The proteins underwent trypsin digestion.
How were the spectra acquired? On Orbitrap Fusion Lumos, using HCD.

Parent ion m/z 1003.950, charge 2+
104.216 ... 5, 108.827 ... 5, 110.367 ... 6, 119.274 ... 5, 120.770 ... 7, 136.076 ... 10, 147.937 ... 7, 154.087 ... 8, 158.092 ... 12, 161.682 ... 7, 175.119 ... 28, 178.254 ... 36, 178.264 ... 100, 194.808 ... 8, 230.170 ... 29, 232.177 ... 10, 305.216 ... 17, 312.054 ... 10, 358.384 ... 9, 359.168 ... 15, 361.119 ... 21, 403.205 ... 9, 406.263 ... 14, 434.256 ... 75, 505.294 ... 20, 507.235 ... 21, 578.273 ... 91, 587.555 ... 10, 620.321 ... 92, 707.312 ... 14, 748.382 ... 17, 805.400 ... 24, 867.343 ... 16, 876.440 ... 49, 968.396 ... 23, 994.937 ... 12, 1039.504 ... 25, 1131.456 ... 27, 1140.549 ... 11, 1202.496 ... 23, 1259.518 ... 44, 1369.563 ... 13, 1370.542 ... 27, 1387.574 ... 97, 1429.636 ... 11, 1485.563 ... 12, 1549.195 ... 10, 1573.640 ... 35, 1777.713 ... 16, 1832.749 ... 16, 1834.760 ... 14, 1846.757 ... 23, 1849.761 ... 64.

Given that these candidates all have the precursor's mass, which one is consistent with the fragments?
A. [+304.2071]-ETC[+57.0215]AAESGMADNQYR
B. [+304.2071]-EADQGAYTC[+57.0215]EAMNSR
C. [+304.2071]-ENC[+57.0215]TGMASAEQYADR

Answer: B

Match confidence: near certain
What each peak is:
- 175.119: y1
- 507.235: y4
- 578.273: y5
- 707.312: y6
- 867.343: y7
- 968.396: y8
- 1131.456: y9
- 1202.496: y10
- 1259.518: y11
- 1387.574: y12
- 1573.640: y14
- 434.256: b1
- 505.294: b2
- 620.321: b3
- 748.382: b4
- 805.400: b5
- 876.440: b6
- 1039.504: b7
- 1140.549: b8
- 1429.636: b10
- 158.092: y1-NH3
- 359.168: y3-NH3
- 1369.563: y12-H2O
- 1370.542: y12-NH3
- 1485.563: y13-NH3
- 406.263: a1
- 994.937: p-H2O++
- 361.119: int(C[+57.0215]EA)
- 136.076: Imm-Y
- 305.216: intact tag